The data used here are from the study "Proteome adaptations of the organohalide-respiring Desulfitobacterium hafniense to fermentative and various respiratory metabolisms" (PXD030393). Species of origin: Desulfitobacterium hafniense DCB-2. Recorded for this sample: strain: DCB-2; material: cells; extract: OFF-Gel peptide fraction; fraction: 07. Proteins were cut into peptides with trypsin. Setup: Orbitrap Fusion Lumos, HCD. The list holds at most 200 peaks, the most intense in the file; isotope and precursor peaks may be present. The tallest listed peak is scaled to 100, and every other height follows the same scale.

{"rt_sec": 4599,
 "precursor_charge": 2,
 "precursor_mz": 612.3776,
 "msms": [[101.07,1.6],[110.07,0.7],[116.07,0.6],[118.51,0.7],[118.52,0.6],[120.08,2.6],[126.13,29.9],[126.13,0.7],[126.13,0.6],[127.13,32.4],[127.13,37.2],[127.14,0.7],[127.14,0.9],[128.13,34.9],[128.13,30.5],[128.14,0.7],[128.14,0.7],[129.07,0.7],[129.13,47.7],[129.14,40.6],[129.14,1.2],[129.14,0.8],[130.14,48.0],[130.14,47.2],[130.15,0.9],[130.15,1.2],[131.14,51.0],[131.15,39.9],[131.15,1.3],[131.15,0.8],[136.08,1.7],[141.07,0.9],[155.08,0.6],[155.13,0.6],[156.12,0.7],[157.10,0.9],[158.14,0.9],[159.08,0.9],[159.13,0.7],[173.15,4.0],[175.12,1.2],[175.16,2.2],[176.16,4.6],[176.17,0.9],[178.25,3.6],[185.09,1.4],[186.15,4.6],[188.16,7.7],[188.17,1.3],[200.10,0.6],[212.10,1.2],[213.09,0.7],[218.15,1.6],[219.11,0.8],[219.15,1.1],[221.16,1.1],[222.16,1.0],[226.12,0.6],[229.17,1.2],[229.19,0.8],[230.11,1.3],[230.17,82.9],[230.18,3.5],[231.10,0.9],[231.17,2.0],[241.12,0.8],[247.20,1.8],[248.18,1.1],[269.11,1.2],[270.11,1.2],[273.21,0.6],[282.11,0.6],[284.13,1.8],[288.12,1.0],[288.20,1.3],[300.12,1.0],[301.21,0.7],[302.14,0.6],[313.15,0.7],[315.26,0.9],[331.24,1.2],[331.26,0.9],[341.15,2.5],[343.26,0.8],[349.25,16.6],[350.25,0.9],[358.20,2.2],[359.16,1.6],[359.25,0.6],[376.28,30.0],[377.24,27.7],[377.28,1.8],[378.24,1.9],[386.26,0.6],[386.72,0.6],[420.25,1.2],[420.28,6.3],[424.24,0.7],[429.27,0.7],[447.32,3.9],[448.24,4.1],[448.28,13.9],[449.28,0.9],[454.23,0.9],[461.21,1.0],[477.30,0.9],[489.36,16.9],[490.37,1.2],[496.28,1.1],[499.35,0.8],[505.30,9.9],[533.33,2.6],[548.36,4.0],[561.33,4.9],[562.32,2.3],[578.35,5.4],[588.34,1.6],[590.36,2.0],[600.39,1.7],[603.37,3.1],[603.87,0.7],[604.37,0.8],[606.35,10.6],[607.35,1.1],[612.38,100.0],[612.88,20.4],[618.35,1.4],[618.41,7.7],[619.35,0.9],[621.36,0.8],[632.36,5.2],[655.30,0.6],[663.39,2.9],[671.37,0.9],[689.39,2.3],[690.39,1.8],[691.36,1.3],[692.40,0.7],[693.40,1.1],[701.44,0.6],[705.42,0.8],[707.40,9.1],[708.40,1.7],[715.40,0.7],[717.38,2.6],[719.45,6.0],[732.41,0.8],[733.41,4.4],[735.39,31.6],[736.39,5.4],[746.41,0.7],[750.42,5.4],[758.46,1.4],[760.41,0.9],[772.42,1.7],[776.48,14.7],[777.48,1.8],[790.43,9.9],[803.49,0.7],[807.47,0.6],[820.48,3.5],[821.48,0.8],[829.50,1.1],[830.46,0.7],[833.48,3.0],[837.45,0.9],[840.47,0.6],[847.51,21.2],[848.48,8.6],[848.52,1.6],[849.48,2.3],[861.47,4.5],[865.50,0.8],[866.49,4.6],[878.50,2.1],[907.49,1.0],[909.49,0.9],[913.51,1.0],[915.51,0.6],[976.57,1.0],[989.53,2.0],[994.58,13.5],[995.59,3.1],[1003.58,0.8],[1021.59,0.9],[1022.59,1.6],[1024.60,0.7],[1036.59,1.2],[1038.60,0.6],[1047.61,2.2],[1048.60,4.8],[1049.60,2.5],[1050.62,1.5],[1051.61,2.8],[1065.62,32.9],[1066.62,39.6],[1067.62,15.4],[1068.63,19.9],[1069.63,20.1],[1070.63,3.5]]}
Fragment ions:
* 376.28 = y1 +K(+229.16)
* 489.36 = y2 +I
* 618.41 = y3 +E
* 719.45 = y4 +T
* 776.48 = y5 +G
* 847.51 = y6 +A
* 377.24 = b1 +(+229.16)-F
* 448.28 = b2 +A
* 505.30 = b3 +G
* 606.35 = b4 +T
* 735.39 = b5 +E
* 848.48 = b6 +I
* 359.25 = y1-NH3
* 600.39 = y3-H2O
* 701.44 = y4-H2O
* 758.46 = y5-H2O
* 829.50 = y6-H2O
* 588.34 = b4-H2O
* 717.38 = b5-H2O
* 830.46 = b6-H2O
* 349.25 = a1
* 420.28 = a2
* 477.30 = a3
* 578.35 = a4
* 707.40 = a5
* 820.48 = a6
* 603.37 = prec-H2O^2+
* 612.38 = prec^2+
* 212.10 = internal AGT-H2O
* 230.11 = internal AGT
* 270.11 = internal GTE-H2O
* 288.12 = internal GTE
* 359.16 = internal AGTE
* 120.08 = imm F
* 230.17 = intact tag
* 126.13 = tag reporter
* 126.13 = tag reporter
* 126.13 = tag reporter
* 127.13 = tag reporter
* 127.13 = tag reporter
* 127.14 = tag reporter
* 127.14 = tag reporter
* 128.13 = tag reporter
* 128.13 = tag reporter
* 128.14 = tag reporter
* 128.14 = tag reporter
* 129.13 = tag reporter
* 129.14 = tag reporter
* 129.14 = tag reporter
* 129.14 = tag reporter
* 130.14 = tag reporter
* 130.14 = tag reporter
* 130.15 = tag reporter
* 130.15 = tag reporter
* 131.14 = tag reporter
* 131.15 = tag reporter
* 131.15 = tag reporter
* 131.15 = tag reporter
* 231.17 = intact tag isotope
* 350.25 = a1 isotope
* 377.28 = y1 isotope
* 378.24 = b1 isotope
* 449.28 = b2 isotope
* 490.37 = y2 isotope
* 603.87 = prec-H2O^2+ isotope
* 607.35 = b4 isotope
* 612.88 = prec^2+ isotope
* 708.40 = a5 isotope
* 736.39 = b5 isotope
* 777.48 = y5 isotope
* 821.48 = a6 isotope
* 848.52 = y6 isotope
* 849.48 = b6 isotope
Sequences that fit: {"(+229.16)-FAGTEIK(+229.16)": 0.99}
Modifications: a TMT 6/10/11-plex tag on the N-terminus and a TMT 6/10/11-plex tag on K7 | Precursor error: +6.5 ppm | Matched intensity: 73% | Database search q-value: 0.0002 | From protein: D-3-phosphoglycerate dehydrogenase (Dhaf_4578, B8FWT1) | Species: Desulfitobacterium hafniense | Observed mass: 1222.741 Da